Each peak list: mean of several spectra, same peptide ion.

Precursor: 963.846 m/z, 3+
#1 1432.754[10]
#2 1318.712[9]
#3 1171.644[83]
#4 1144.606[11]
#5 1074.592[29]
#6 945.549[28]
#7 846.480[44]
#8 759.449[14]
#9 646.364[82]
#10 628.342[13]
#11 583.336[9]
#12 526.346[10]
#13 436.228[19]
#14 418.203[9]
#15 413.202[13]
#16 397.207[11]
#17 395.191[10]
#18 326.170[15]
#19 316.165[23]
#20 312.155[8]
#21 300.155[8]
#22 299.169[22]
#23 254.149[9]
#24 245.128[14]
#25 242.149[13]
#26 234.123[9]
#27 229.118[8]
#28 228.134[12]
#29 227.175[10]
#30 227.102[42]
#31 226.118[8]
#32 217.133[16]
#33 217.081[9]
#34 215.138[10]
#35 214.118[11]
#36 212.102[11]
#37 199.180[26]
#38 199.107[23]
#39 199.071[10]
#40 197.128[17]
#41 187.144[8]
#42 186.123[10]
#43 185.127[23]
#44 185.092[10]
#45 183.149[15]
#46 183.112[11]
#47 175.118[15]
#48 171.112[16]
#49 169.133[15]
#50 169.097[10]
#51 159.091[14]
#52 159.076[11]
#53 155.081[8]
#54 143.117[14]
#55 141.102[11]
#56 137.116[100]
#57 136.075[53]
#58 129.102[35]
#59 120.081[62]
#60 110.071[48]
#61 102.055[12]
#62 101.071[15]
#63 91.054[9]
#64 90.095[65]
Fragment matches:
| m/z | ion |
|---|---|
| 185.127 | y1 |
| 242.149 | y2 |
| 299.169 | y3 |
| 436.228 | y4 |
| 646.364 | y6 |
| 759.449 | y7 |
| 846.480 | y8 |
| 945.549 | y9 |
| 1074.592 | y10 |
| 1171.644 | y11 |
| 1318.712 | y12 |
| 1432.754 | y13 |
| 227.175 | b2 |
| 526.346 | b4 |
| 199.180 | a2 |
| 143.117 | internal-AV-28 |
| 159.076 | internal-SA |
| 171.112 | internal-AV |
| 186.123 | internal-VN-28 |
| 187.144 | internal-TL-28 |
| 197.128 | internal-TL-18 |
| 199.107 | internal-PE-28 |
| 214.118 | internal-VN |
| 215.138 | internal-TL |
| 217.133 | internal-FP-28 |
| 227.102 | internal-PE |
| 229.118 | internal-EV |
| 245.128 | internal-FP |
| 326.170 | internal-PEV |
| 413.202 | internal-PEVS |
| 102.055 | E immonium |
| 110.071 | H immonium |
| 120.081 | F immonium |
| 136.075 | Y immonium |
Call: LIK(+8.01)YSDNGSTLSAVNFPEVSLPLHGGR(+10.01) (very strong)
Modifications: a heavy SILAC label on K3 and a heavy SILAC label on R27 | Calculated monoisotopic mass: 2888.5151 Da | Intensity explained: 62% | Backbone bonds with an ion: 14 of 26 | From protein: D-3-phosphoglycerate dehydrogenase (serA, P0A9T0) | Protein positions: 312-338

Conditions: The sample was obtained from Escherichia coli. Peptides were fragmented with HCD.